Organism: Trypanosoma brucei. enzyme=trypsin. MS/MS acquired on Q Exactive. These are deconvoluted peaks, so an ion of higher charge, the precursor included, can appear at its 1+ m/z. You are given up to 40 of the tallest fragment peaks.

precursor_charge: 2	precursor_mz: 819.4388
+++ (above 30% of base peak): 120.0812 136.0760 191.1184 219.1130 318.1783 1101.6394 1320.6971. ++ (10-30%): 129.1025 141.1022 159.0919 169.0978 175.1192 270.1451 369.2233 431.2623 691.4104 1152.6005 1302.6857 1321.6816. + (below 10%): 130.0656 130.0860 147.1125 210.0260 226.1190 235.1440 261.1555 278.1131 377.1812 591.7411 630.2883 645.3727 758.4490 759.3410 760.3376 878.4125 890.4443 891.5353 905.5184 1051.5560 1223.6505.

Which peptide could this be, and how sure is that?
AFVPATC[Carbamidomethyl]SIFLIGNK, very high

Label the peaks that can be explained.
b2	219.1130
b12	1320.6971
a2	191.1184
imm. F	120.0812
b3	318.1783
b12-18	1302.6857
y10	1152.6005
y1-18	129.1025
internal-PA	169.0978
internal-PA-28	141.1022
y6	691.4104
internal-PAT	270.1451
y4	431.2623
y1	147.1125
y8	891.5353
y11	1223.6505
y9	1051.5560
y1-17	130.0860
y2	261.1555
internal-PATC[Carbamidomethyl]SI	630.2883

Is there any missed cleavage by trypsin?
None were missed.

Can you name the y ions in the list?
y1, y2, y4, y6, y8, y9, y10 and y11.

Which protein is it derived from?
Small GTP-binding protein Rab11 (Tb08.29H22.590, D6XLG8), residues 107 to 121.

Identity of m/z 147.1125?
Ion y1 is the peak at m/z 147.1125: the last residue (K), charge 1+.